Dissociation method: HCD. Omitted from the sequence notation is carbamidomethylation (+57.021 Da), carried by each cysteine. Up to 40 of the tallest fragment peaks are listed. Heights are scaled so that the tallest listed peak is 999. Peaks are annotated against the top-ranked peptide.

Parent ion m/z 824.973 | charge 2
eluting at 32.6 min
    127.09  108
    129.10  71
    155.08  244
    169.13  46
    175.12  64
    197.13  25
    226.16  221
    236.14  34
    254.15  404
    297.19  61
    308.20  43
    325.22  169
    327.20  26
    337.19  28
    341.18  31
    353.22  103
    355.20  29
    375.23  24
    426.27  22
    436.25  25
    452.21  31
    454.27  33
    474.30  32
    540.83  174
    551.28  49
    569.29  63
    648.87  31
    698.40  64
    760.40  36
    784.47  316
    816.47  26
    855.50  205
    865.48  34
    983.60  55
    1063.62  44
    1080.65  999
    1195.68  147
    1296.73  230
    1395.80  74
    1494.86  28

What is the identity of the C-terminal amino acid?
That is arginine (R).

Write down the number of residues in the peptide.
The peptide has 16 residues.

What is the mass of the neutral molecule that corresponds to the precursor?
It comes to 1647.931 Da, via (m/z − 1.00728) × 2.

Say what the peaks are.
m/z 175.12: y1 +R
m/z 375.23: y3 +VT
m/z 474.30: y4 +V
m/z 784.47: y7 +PNV
m/z 855.50: y8 +A
m/z 983.60: y9 +K
m/z 1080.65: y10 +P
m/z 540.83: y10++
m/z 1195.68: y11 +D
m/z 1296.73: y12 +T
m/z 648.87: y12++
m/z 1395.80: y13 +V
m/z 698.40: y13++
m/z 1494.86: y14 +V
m/z 155.08: b2 +GP
m/z 254.15: b3 +V
m/z 353.22: b4 +V
m/z 454.27: b5 +T
m/z 569.29: b6 +D
m/z 865.48: b9 +PKA
m/z 1063.62: y10-NH3
m/z 236.14: b3-H2O
m/z 436.25: b5-H2O
m/z 551.28: b6-H2O
m/z 127.09: a2
m/z 226.16: a3
m/z 325.22: a4
m/z 426.27: a5
m/z 169.13: internal PV-CO
m/z 197.13: internal PV
m/z 297.19: internal PKA
m/z 341.18: internal DPK

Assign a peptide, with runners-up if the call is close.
{"GPVVTDPKAPNVVVTR": 0.99}